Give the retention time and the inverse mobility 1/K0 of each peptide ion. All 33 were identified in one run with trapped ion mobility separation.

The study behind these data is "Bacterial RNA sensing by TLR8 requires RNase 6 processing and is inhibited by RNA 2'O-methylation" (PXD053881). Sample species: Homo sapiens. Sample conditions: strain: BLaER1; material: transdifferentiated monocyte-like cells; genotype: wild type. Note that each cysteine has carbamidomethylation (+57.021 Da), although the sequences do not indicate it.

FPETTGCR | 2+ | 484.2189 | 12.1 min | 0.816
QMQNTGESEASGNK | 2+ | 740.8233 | 6.2 min | 0.954
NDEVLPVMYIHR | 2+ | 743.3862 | 60.8 min | 1.008
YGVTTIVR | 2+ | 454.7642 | 35.5 min | 0.808
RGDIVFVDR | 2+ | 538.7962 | 27.6 min | 0.865
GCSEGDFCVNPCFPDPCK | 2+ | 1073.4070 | 65.0 min | 1.157
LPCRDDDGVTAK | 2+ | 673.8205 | 9.4 min | 0.953
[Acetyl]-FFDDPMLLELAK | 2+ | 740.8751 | 95.4 min | 1.000
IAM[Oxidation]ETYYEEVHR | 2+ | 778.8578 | 35.2 min | 0.997
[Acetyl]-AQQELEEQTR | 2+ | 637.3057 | 13.3 min | 0.934
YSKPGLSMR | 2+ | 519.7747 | 14.3 min | 0.854
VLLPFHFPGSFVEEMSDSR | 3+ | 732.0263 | 87.4 min | 0.908
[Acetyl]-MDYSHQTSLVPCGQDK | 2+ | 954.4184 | 51.0 min | 1.138
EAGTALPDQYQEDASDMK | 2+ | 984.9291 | 44.3 min | 1.128
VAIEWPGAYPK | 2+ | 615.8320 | 64.4 min | 0.918
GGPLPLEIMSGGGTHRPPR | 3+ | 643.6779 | 50.4 min | 0.894
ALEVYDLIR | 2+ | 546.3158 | 72.3 min | 0.866
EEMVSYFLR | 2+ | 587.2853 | 69.6 min | 0.902
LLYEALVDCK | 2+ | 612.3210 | 62.0 min | 0.935
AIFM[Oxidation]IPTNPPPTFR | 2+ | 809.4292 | 76.5 min | 1.048
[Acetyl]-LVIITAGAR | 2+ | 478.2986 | 85.8 min | 0.833
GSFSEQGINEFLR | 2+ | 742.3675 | 69.7 min | 0.987
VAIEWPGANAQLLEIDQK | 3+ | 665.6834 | 83.1 min | 0.909
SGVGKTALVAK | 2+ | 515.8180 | 22.9 min | 0.886
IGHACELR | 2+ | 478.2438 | 7.1 min | 0.828
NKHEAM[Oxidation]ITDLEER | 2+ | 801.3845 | 14.4 min | 1.058
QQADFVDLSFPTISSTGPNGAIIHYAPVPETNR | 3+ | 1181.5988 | 85.6 min | 1.084
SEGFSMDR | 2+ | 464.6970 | 19.2 min | 0.802
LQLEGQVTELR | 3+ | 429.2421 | 15.7 min | 0.801
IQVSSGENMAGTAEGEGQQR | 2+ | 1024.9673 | 30.5 min | 1.110
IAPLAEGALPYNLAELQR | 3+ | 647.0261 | 82.4 min | 0.898
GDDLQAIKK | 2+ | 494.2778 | 11.7 min | 0.852
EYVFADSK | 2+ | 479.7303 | 24.2 min | 0.830